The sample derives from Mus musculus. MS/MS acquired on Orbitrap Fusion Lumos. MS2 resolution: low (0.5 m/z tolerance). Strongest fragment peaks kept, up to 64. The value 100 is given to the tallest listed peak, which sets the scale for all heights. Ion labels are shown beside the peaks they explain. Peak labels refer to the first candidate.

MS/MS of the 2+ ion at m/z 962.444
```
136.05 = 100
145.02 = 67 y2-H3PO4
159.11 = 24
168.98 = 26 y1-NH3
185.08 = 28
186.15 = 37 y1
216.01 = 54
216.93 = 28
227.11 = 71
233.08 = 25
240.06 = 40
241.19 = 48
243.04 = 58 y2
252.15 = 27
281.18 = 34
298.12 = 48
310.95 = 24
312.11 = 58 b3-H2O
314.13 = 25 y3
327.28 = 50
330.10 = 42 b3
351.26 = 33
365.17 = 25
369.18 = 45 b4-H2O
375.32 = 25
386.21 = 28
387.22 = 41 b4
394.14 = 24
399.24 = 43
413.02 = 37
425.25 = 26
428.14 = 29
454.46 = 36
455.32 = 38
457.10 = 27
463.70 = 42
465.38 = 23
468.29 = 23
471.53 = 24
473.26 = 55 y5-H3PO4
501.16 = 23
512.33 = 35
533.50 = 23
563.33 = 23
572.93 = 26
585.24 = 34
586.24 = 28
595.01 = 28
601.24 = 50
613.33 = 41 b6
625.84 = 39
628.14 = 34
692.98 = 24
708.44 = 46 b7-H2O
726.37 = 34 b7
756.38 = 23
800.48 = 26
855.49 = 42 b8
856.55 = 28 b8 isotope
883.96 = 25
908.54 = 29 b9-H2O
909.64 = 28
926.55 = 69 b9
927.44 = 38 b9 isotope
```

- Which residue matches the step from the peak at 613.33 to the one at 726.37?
  The residue matching the gap of 113.04 is leucine or isoleucine (L/I), residue mass 113.08.

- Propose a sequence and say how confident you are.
  TPMGLLLEALGQEQEAGS(+79.97) 0.99

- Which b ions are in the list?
  b3, b4, b6, b7, b8 and b9.

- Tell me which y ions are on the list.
  y1, y2 and y3.

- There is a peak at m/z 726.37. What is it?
  The peak at m/z 726.37 is the ion b7, which here means the first 7 residues (TPMGLLL), charge 1+.

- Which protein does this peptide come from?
  PRA1 family protein 2 (Praf2, Q9JIG8), residues 161 to 178.